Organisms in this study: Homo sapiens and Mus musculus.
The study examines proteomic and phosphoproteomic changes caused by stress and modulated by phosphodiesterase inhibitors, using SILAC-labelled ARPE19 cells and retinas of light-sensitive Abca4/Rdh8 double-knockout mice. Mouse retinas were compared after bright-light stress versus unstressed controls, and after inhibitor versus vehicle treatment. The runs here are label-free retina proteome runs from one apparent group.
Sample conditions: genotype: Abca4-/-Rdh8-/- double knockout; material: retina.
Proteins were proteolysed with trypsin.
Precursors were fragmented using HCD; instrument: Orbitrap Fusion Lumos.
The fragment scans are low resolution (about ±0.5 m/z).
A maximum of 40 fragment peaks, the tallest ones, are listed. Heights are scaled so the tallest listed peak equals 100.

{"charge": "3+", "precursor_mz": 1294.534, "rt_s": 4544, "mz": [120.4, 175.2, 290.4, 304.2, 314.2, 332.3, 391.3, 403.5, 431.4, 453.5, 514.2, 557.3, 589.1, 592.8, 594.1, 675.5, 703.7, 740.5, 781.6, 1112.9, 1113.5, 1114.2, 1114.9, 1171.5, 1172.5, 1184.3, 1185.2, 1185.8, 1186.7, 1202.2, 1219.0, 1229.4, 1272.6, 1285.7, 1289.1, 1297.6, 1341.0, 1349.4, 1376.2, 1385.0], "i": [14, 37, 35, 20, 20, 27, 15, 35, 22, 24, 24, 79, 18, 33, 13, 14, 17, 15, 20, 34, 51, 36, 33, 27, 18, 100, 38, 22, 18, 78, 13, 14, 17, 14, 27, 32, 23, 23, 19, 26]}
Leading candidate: TSDSFDKFDFC[Carbamidomethyl]EPSFVTGN[Deamidated]C[Carbamidomethyl]LEIAPDC[Carbamidomethyl]C[Carbamidomethyl]QYDR 50%; else TSDSFDKFDFC[Carbamidomethyl]EPSFVTGNC[Carbamidomethyl]LEIAPDC[Carbamidomethyl]C[Carbamidomethyl]QYDR as its M+1 isotope 25%
Either deamidation, or the instrument picked a heavier isotope.
Peaks accounted for under the best match:
imm F: 120.4
y_1: 175.2
y_2: 290.4
b_3: 304.2
b_4 or b_7^2: 391.3
y_3: 453.5
y_8^2: 557.3
y_9^2: 592.8
b_12^2: 740.5
b_7: 781.6
y_8: 1113.5
y_9: 1184.3
y_9 M+1: 1185.2
y_20^2: 1202.2
y_10: 1297.6
b_23-H2O^2: 1341.0
b_23^2: 1349.4
b_24-H2O^2: 1376.2
b_24^2: 1385.0